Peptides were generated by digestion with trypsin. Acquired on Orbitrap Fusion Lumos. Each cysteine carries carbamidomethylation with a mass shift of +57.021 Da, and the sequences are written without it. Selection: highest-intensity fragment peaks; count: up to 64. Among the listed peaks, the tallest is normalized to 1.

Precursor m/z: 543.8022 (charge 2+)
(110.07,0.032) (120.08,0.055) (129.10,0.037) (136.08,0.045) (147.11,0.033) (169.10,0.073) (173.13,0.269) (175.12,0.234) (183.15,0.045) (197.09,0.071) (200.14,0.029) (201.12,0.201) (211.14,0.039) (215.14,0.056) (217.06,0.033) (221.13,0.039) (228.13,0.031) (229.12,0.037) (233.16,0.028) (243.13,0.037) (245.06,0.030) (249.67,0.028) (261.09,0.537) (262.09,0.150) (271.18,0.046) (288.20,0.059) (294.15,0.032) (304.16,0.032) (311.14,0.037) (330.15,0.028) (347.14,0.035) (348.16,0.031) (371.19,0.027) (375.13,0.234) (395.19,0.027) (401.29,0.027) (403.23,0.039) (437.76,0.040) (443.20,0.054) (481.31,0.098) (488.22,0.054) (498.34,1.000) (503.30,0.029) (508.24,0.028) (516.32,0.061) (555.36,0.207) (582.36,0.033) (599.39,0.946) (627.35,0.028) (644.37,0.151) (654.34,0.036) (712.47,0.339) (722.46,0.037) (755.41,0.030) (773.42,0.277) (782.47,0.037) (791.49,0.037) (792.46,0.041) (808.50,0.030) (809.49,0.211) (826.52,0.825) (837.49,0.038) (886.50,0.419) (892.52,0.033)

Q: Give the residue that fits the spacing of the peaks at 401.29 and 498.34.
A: gap=97.05; residue=proline (P); residue mass=97.05

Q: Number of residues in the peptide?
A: Peptide length = 9 residues.

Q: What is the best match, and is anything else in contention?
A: (ac)-AM(ox)NLTPILR
Match probability: 99%

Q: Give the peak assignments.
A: 175.12 y1 +R | 288.20 y2 +L | 401.29 y3 +I | 498.34 y4 +P | 249.67 y4²⁺ | 599.39 y5 +T | 712.47 y6 +L | 826.52 y7 +N | 261.09 b2 +(ac)-AM(ox) | 375.13 b3 +N | 488.22 b4 +L | 271.18 y2-NH3 | 481.31 y4-NH3 | 582.36 y5-NH3 | 808.50 y7-H2O | 809.49 y7-NH3 | 197.09 b2-CH4SO | 311.14 b3-CH4SO | 347.14 a3 | 183.15 internal PI-CO | 200.14 internal NL-CO | 211.14 internal PI | 215.14 internal LT | 228.13 internal NL | 262.09 internal M(ox)N